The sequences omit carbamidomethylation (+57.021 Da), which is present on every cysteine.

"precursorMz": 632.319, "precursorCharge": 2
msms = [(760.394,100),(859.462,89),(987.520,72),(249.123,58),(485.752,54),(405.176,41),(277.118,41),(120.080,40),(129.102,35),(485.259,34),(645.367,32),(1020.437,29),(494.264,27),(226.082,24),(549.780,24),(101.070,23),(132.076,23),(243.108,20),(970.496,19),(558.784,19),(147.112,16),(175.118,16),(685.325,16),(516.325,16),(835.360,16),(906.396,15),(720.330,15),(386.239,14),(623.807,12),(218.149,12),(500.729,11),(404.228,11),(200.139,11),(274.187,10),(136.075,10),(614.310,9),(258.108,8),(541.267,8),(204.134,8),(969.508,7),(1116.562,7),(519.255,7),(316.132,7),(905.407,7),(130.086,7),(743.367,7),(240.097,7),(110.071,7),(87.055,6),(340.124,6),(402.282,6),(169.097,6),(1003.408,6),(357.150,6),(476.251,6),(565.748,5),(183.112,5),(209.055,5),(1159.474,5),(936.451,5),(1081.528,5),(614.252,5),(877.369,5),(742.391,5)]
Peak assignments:
| m/z | ion |
|---|---|
| 760.394 | y6 |
| 859.462 | y7 |
| 987.520 | y8 |
| 249.123 | a2 |
| 485.752 | y8-NH3++ |
| 405.176 | b3 |
| 277.118 | b2 |
| 120.080 | immonium F |
| 485.259 | y8-H2O++ |
| 645.367 | y5 |
| 494.264 | y8++ |
| 549.780 | y9-H2O++ |
| 101.070 | immonium Q |
| 970.496 | y8-NH3 |
| 558.784 | y9++ |
| 175.118 | y1 |
| 516.325 | y4 |
| 623.807 | prec-NH3++ |
| 274.187 | y2 |
| 258.108 | internal EQ |
| 969.508 | y8-H2O |
| 1116.562 | y9 |
| 743.367 | y6-NH3 |
| 240.097 | internal EQ-H2O |
| 87.055 | immonium N |
| 402.282 | y3 |
Suggested sequence: FEQVDENKVR, probability 99%
PTMs: none | Formula: C54H86N16O19 | Explained intensity: 66% | Bond coverage: 9 of 9 | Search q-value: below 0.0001 | Residues the ladder does not order: none

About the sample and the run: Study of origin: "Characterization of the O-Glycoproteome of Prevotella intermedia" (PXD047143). Sample from Prevotella intermedia ATCC 25611 = DSM 20706. The sample: strain: ATCC 25611. Digested with trypsin. The mass spectrometer was Orbitrap Fusion Lumos.